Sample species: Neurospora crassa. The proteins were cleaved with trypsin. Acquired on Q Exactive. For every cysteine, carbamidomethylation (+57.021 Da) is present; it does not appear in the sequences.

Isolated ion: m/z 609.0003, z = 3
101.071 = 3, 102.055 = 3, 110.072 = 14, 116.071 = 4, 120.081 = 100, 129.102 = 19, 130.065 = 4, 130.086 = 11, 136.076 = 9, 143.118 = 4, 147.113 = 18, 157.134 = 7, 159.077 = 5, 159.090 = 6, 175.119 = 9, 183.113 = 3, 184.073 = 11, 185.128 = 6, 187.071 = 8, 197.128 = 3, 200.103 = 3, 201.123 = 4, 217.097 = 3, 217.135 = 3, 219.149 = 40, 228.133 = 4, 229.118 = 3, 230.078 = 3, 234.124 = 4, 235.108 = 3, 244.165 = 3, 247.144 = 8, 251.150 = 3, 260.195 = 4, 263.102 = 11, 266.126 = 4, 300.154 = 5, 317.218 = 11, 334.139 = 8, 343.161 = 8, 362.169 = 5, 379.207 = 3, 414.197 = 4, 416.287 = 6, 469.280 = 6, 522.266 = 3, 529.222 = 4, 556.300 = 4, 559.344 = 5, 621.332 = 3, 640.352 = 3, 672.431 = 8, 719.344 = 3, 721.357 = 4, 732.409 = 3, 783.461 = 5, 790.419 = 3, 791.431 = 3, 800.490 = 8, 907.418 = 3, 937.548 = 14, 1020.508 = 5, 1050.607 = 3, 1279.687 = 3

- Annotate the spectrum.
  imm(Q) = 101.071, imm(H) = 110.072, imm(F) = 120.081, y1-H2O = 129.102, y1-NH3 = 130.086, y1 = 147.113, internal-AL-CO = 157.134, internal-DA-CO = 159.077, internal-AL = 185.128, internal-DA = 187.071, internal-DI-CO = 201.123, a2 = 219.149, internal-LN = 228.133, internal-DI = 229.118, internal-ND = 230.078, internal-FD-CO = 235.108, b2 = 247.144, internal-IH = 251.150, y2 = 260.195, internal-FD = 263.102, internal-HQ = 266.126, internal-DAL = 300.154, y3 = 317.218, internal-FDA = 334.139, internal-LND = 343.161, b3 = 362.169, internal-IHQ = 379.207, internal-DALN = 414.197, y4 = 416.287, y8^2 = 469.280, internal-HQLE[Methyl] = 522.266, y5 = 559.344, y11^2 = 640.352, y6 = 672.431, y13^2 = 732.409, y7-NH3 = 783.461, y7 = 800.490, y8 = 937.548, y11 = 1279.687

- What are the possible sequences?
  VFDALNDIHQLE[Methyl]VGIK, 90%

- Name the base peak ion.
  m/z 120.081 is assigned as imm(F), that is, the immonium ion of phenylalanine.

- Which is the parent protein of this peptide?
  Pyruvate carboxylase (suc, Q7SHV6), residues 688 to 703.

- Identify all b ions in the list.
  b2 and b3.

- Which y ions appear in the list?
  y1, y2, y3, y4, y5, y6, y7, y8, y11 and y13.